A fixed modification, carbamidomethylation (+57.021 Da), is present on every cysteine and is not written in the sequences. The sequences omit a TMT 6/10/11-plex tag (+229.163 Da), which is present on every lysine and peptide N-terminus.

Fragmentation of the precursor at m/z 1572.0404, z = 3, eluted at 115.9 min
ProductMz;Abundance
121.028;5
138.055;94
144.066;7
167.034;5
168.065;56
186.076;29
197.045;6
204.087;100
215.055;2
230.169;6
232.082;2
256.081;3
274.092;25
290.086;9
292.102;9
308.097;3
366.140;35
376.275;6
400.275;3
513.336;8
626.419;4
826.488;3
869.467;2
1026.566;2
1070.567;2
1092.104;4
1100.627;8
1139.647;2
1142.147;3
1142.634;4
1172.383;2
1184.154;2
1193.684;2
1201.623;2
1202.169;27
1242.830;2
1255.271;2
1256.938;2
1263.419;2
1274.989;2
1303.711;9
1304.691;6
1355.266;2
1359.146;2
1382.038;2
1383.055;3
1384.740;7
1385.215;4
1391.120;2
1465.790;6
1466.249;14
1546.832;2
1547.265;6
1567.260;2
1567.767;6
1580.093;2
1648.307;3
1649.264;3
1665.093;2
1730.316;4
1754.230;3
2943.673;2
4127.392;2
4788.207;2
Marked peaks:
* 138.055 = oxonium HexNAc fragment
* 144.066 = oxonium HexNAc fragment
* 168.065 = oxonium HexNAc-2H2O
* 186.076 = oxonium HexNAc-H2O
* 204.087 = oxonium HexNAc
* 230.169 = whole tag
* 274.092 = oxonium NeuAc-H2O
* 290.086 = oxonium NeuGc-H2O
* 292.102 = oxonium NeuAc
* 308.097 = oxonium NeuGc
* 366.140 = oxonium HexHexNAc
* 376.275 = y1+
* 400.275 = b2+
* 513.336 = y2+
* 626.419 = y3+
* 826.488 = y5+
* 869.467 = Y2+++
* 1026.566 = y7+
* 1100.627 = Y0++
* 1139.647 = y8+
* 1202.169 = Y1++
* 1303.711 = Y2++
* 1384.740 = Y3++
* 1465.790 = y11-NH3+
Possible identities:
1) GLGFN(+2511.86)LTELAEAEIHK at M+2 - 90%
PTMs: an N-glycan of composition HexNAc4Hex5NeuAc2NeuGc1 on N5; Formula: C189[13C]8H317N29[15N]2O99; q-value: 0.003; From protein: Alpha-1-antiproteinase (SERPINA1, P34955); Position in protein: 101-116; Protein's organism: Bos taurus

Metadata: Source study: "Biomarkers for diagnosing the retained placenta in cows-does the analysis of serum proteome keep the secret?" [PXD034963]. The sample analysed here came from Bos taurus. The study asked whether the serum proteome of dairy cows reveals biomarkers of retained placenta. Serum collected 12-24 h after calving from 9 cows with retained placenta and 6 with physiologic puerperium was compared by TMT-labelled LC-MS/MS, with each run holding five samples plus a pooled internal standard. Experimental condition: material: serum; time: 12-24 h after calving; mixed groups: retained placenta and physiologic puerperium samples plus pooled internal standard. enzyme=trypsin. Which instrument? Q Exactive.